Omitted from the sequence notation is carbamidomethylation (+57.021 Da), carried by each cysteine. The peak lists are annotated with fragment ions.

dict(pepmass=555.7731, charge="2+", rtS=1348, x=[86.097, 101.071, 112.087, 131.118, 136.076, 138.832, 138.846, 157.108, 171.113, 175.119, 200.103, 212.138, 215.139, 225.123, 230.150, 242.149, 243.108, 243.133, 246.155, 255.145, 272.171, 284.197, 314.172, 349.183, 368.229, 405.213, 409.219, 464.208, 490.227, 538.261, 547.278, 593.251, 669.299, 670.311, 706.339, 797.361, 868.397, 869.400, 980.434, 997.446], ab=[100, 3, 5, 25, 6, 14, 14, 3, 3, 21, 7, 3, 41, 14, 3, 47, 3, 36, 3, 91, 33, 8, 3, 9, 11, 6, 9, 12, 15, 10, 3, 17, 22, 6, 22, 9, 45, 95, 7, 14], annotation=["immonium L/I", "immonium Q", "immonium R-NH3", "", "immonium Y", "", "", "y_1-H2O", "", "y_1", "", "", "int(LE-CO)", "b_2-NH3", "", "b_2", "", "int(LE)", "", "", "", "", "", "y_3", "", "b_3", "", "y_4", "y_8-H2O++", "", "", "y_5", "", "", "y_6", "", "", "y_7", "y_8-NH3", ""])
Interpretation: IQYLEDSSR
Conf.: almost certain
Molecular formula: C47H75N13O18 | Explained intensity: 58% | Bonds covered: 6 of 8 | Protein: Titin (PSYICH_LOCUS13344, A0A9P0D1M7) | Location: 1381-1389 | Taxon: Psylliodes chrysocephalus | Measured neutral mass: 1109.532 Da

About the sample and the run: This one is from Psylliodes chrysocephalus. Experimental condition: material: whole body, adult females (pool of 4). Protease: trypsin. Run on Q Exactive, fragmented with HCD.